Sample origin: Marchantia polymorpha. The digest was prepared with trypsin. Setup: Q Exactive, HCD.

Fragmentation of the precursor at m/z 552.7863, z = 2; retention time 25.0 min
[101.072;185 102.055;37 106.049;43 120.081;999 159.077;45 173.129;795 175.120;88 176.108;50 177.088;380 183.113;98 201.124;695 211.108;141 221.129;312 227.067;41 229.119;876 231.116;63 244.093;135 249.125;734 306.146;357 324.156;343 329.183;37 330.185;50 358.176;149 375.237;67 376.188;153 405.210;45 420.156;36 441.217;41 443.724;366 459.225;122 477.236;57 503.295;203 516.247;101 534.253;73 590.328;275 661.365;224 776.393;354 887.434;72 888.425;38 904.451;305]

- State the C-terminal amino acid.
  Arginine, written R.

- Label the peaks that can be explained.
  175.120 = y1 +R, 375.237 = y3 +TV, 503.295 = y5 +GA, 590.328 = y6 +S, 661.365 = y7 +A, 776.393 = y8 +D, 904.451 = y9 +Q, 201.124 = b2 +SI, 329.183 = b3 +Q, 443.724 = y9-H2O^2, 183.113 = b2-H2O, 173.129 = a2, 101.072 = Imm-Q

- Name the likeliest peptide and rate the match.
  SIQDASGATVR (99%)

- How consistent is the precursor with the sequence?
  Against the calculated m/z of 552.7858, the error is +0.9 ppm.